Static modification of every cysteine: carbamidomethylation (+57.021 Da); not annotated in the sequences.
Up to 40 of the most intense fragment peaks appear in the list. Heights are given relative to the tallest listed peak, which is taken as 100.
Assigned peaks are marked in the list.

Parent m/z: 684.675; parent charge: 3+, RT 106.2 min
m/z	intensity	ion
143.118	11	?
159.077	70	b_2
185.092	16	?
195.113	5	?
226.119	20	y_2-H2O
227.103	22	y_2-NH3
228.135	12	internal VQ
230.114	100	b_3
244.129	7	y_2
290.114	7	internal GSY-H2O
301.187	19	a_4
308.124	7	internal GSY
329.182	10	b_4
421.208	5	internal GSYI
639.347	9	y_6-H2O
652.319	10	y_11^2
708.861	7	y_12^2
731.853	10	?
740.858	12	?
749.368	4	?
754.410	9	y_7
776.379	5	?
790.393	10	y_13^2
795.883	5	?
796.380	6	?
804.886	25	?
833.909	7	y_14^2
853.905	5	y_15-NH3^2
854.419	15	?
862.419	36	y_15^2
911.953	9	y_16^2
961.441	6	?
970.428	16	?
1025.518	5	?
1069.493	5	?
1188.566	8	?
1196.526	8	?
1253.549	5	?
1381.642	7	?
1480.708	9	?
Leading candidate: TGAVGSYIYDRDPEGKVQP (0.99)
Formula: C90H138N24O31 | Calculated monoisotopic mass: 2050.9960 Da | Intensity explained: 68% | Bonds covered: 9 of 18 | Protein: Cysteine-rich protein 2 (CRIP2, P52943) | Residues: 190-208 | Taxon: Homo sapiens | Neutral mass: 2051.003 Da

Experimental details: Sample: Homo sapiens. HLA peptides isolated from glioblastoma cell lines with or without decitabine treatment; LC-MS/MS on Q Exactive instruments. Sample details: material: glioblastoma cell line cells. Ions fragmented via HCD.